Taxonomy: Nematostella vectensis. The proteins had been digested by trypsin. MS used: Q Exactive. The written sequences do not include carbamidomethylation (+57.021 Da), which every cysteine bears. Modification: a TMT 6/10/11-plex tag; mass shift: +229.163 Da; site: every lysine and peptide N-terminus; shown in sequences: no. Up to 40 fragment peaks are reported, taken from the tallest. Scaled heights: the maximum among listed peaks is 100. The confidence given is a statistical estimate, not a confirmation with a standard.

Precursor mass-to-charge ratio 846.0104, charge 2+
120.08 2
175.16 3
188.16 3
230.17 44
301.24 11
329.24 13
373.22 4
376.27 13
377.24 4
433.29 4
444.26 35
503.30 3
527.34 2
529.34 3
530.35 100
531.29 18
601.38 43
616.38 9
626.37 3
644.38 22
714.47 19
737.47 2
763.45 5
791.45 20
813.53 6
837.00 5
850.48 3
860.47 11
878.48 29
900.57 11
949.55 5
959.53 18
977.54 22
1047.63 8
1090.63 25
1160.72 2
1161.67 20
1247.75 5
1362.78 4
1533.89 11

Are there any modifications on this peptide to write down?
The answer is no.

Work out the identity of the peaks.
376.27	y1
433.29	y2
530.35	y3
601.38	y4
714.47	y5
813.53	y6
900.57	y7
1047.63	y8
1160.72	y9
1247.75	y10
1362.78	y11
329.24	b1
444.26	b2
531.29	b3
644.38	b4
791.45	b5
878.48	b6
977.54	b7
1090.63	b8
1161.67	b9
626.37	b4-H2O
860.47	b6-H2O
959.53	b7-H2O
301.24	a1
503.30	a3
616.38	a4
763.45	a5
850.48	a6
949.55	a7
837.00	prec-H2O²⁺
120.08	F immonium
230.17	tag ion

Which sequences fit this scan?
VDSLFSVIAPGK, 99%

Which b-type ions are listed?
b1, b2, b3, b4, b5, b6, b7, b8 and b9.

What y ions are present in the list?
y1, y2, y3, y4, y5, y6, y7, y8, y9, y10 and y11.

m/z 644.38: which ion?
m/z 644.38: b4, the first 4 residues (VDSL), charge 1+.